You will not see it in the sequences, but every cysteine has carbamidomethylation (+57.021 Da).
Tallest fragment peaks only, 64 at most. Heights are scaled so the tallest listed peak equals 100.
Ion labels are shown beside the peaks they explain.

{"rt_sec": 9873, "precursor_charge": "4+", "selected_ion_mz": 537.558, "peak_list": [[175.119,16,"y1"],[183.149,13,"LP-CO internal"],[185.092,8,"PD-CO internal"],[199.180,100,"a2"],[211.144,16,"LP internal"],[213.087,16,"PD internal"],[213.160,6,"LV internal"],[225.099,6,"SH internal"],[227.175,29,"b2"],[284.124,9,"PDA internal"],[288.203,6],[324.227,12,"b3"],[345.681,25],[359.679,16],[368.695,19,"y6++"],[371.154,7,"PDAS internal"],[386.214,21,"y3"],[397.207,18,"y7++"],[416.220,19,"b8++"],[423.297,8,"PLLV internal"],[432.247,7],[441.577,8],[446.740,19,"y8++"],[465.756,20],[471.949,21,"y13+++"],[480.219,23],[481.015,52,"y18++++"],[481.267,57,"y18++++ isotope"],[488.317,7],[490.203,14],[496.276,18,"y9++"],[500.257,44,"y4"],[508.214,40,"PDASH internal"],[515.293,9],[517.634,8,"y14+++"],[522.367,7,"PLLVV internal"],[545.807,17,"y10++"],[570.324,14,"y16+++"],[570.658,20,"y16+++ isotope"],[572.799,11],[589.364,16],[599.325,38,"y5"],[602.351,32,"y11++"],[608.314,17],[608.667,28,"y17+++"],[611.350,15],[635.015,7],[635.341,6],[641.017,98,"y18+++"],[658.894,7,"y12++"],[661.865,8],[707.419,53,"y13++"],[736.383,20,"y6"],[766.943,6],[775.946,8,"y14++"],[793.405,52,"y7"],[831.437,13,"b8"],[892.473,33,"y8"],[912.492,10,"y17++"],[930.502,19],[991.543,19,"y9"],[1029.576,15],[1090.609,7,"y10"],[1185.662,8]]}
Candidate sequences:
#1 LLPDASHPLLVVVGHVNPNR, probability 0.99
Modifications: none
Monoisotopic mass: 2146.2011 Da
Explained intensity: 80%
Bonds covered: 16 of 19
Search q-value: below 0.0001
Observed mass: 2146.203 Da
Order not shown by the fragments: A5-S6, P18-N19

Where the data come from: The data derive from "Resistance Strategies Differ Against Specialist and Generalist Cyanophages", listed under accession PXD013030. Conditions of this sample: organism: Synechococcus; treatment: cyanophage infection. Cleaved with trypsin. Run on Q Exactive, fragmented with HCD.